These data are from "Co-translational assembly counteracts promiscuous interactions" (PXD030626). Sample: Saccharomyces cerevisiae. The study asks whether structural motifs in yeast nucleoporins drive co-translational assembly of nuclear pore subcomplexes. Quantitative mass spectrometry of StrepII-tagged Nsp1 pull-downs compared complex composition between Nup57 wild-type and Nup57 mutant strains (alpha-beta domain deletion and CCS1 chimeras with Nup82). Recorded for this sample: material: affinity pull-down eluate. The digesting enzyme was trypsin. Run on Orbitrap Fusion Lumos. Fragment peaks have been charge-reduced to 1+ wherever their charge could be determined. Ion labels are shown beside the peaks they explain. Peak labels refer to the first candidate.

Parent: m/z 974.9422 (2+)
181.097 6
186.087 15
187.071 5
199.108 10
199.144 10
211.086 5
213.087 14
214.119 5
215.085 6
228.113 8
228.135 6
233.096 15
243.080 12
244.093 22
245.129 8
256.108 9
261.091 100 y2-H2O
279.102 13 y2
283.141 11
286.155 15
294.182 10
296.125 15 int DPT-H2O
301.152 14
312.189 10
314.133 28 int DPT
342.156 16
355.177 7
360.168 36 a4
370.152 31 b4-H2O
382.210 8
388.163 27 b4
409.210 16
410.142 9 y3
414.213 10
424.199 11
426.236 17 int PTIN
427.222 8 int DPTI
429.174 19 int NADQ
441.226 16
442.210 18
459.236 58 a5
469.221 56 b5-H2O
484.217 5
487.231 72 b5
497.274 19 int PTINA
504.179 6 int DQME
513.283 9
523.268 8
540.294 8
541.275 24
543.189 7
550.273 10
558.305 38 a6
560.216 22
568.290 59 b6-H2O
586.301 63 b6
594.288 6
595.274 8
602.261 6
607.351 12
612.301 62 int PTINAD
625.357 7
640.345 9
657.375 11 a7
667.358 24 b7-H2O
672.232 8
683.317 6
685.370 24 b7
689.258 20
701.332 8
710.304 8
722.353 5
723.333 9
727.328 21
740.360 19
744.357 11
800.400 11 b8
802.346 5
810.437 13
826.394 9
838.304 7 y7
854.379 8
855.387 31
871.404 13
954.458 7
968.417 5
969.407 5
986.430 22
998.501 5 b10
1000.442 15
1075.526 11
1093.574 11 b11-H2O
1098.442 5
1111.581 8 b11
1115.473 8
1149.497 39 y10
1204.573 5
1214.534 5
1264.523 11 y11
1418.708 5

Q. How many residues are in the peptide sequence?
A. Its length is 18 residues.

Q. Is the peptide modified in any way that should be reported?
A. No modification to report.

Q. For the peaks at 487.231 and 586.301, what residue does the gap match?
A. The gap amounts to 99.070; the matching residue is valine (V) at residue mass 99.068.

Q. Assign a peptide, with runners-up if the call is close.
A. GGSWVVVDPTINADQMEM (99%)

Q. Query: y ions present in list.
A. y2, y3, y7, y10 and y11.